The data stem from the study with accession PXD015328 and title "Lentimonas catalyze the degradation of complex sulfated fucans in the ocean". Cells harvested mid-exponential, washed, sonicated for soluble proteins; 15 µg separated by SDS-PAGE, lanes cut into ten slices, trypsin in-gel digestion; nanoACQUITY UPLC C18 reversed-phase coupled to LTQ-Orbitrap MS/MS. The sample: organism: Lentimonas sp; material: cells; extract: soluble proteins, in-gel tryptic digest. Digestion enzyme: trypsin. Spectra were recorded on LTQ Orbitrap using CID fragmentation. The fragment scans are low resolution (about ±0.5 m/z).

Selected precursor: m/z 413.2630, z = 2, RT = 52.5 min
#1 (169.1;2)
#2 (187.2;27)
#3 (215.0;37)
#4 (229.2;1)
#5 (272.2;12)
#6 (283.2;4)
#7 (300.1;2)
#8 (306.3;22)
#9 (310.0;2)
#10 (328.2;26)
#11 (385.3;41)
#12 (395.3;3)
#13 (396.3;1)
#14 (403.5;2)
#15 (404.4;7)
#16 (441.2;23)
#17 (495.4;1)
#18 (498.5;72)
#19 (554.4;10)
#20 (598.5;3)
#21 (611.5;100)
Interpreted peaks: 187.2 = a(2), 215.0 = b(2), 272.2 = y(2), 306.3 = y(5) 2+, 328.2 = b(3), 385.3 = y(3), 404.4 = parent-H2O 2+, 441.2 = b(4), 498.5 = y(4), 554.4 = b(5), 611.5 = y(5)
Rank 1: DVILIPR - high
Mods: none | Molecular formula: C38H68N10O10 | Monoisotopic mass: 824.5120 Da | Precursor error: -0.7 ppm | Cleavages seen: 4 of 6 | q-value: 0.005 | Observed mass: 824.511 Da | Order taken from the database: D1-V2, P6-R7